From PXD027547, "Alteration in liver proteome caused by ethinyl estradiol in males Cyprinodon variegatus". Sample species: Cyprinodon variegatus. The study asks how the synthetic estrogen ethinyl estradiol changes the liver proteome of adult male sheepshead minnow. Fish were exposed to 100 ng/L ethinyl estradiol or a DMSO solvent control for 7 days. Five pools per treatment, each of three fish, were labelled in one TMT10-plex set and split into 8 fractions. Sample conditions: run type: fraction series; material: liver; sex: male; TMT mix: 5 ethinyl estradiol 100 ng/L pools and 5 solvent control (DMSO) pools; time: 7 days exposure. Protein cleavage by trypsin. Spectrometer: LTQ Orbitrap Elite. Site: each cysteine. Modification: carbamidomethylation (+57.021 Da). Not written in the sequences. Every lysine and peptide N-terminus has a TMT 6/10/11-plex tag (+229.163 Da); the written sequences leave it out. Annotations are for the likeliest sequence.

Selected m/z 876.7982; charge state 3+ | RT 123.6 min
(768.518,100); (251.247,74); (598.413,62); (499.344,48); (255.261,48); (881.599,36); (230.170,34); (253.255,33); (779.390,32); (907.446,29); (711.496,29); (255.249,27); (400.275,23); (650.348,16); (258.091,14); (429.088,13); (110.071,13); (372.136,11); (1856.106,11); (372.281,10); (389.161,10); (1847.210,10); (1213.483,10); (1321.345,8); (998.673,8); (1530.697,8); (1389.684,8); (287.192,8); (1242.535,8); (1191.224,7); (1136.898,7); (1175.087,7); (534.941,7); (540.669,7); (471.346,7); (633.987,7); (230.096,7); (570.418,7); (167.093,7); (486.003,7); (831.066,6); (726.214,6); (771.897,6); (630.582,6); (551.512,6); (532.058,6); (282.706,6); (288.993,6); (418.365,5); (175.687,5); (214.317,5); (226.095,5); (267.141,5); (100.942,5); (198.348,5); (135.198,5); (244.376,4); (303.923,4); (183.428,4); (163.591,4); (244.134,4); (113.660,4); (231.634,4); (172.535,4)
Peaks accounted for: 650.35 -> y_3; 779.39 -> y_4; 907.45 -> y_5; 287.19 -> b_1; 400.28 -> b_2; 499.34 -> b_3; 598.41 -> b_4; 711.50 -> b_5; 768.52 -> b_6; 881.60 -> b_7; 372.28 -> a_2; 471.35 -> a_3; 570.42 -> a_4; 230.10 -> internal PC-CO; 258.09 -> internal PC; 372.14 -> internal PCN; 110.07 -> imm H; 230.17 -> cleaved tag
Best hit: GLVVLGIPCNQFGHQENCK
Assignment confidence: 0.99
PTMs: only the fixed ones
Molecular formula: C109[13C]8H188N30[15N]2O32S2
Monoisotopic mass: 2627.3718 Da
Precursor mass error: +0.4 ppm
Bond coverage: 10 of 18
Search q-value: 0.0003
Protein's organism: Cyprinodon variegatus
Precursor neutral mass: 2627.373 Da
Order not shown by the fragments: P8-H14, N17-K19